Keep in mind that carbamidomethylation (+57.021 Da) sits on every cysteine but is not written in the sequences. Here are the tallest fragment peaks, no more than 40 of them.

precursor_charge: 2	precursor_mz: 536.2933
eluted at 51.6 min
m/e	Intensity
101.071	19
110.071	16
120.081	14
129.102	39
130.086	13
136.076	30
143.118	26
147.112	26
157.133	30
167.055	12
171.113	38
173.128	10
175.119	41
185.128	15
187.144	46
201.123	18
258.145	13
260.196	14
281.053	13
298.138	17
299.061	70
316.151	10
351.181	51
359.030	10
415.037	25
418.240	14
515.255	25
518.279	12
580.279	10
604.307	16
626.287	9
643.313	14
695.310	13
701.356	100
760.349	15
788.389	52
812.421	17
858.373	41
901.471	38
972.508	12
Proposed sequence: VALSPGEGVSR
Est. probability: 99%
Modified residues: none
Mass error: +0.0 ppm
Share of listed intensity explained: 39%
Backbone bonds with an ion: 7 of 10
Protein: DENN domain-containing protein 1C (Dennd1c, Q8CFK6)
Location: 320-330
Protein's organism: Mus musculus
Stretches of unproven order: G6-E7, G8-S10
Fragment annotation: a2 (143.118); b2 (171.113); y1 (175.119); y7^2+ (351.181); y4 (418.240); y6 (604.307); y7 (701.356); y8 (788.389); y9 (901.471); y10 (972.508)

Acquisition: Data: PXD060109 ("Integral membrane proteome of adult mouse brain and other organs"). Taxon: Mus musculus. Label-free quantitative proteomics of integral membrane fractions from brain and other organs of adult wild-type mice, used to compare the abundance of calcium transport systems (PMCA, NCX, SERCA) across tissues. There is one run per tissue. Conditions of this sample: genotype: wild type; material: spleen; extract: integral membrane fraction (carbonate-extracted); time: adult. Proteins were cut into peptides with trypsin.